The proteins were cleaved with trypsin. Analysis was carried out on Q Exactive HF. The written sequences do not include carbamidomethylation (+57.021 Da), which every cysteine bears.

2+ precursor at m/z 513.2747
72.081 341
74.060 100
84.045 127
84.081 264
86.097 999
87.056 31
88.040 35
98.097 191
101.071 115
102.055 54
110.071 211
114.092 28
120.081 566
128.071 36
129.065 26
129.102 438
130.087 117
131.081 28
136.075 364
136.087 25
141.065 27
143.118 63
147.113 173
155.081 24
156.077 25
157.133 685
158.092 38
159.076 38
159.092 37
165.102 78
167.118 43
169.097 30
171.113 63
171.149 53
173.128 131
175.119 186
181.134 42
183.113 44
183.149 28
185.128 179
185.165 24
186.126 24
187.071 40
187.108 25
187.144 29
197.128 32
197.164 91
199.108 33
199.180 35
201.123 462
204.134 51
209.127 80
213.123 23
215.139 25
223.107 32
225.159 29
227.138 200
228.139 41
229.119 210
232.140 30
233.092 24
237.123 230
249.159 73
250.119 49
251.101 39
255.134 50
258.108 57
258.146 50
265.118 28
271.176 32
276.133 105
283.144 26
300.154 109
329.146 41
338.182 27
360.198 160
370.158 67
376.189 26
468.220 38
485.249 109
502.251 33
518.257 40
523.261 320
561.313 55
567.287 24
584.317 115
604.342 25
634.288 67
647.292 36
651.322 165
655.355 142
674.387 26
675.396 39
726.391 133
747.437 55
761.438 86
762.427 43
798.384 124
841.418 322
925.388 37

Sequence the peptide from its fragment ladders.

The precursor at m/z 513.2747 with charge 2+ has a neutral mass of 1024.535 Da.

y series, read from the C-terminus, starting from water plus a proton (19.018):
y1 175.119: +156.101 = R
y2 338.182: +163.063 = Y
y3 485.249: +147.067 = F
y4 584.317: +99.068 = V
y5 655.355: +71.038 = A
y6 726.391: +71.036 = A
y7 841.418: +115.027 = D
Going from the last y ion to the whole peptide (MH+): 184.12 = possibly A + L/I (order not shown)

b series, N-terminal residue first, counted from a proton (1.007):
b2 185.128: +184.121 = possibly A + L/I (order not shown)
b3 300.154: +115.026 = D

Combined: (184.121 Da)DAAVFYR. These steps give only the mass of each gap.

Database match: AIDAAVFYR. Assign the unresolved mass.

- AI: calculated 184.121, observed 184.121
Total: 1024.534 Da calculated, 1024.535 Da from the precursor.

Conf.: 99%
Fragment matches: {"86.10": "imm L/I", "157.13": "a2", "120.08": "imm F", "201.12": "int. ID-CO", "136.08": "imm Y", "72.08": "imm V", "841.42": "y7", "229.12": "int. ID", "175.12": "y1", "185.13": "b2", "655.36": "y5", "726.39": "y6", "584.32": "y4", "485.25": "y3", "300.15": "b3", "171.11": "int. AV", "143.12": "int. AV-CO", "258.11": "int. DAA", "167.12": "b2-H2O", "187.07": "int. DA", "158.09": "y1-NH3", "159.08": "int. DA-CO", "468.22": "y3-NH3", "88.04": "imm D", "338.18": "y2", "567.29": "y4-NH3"}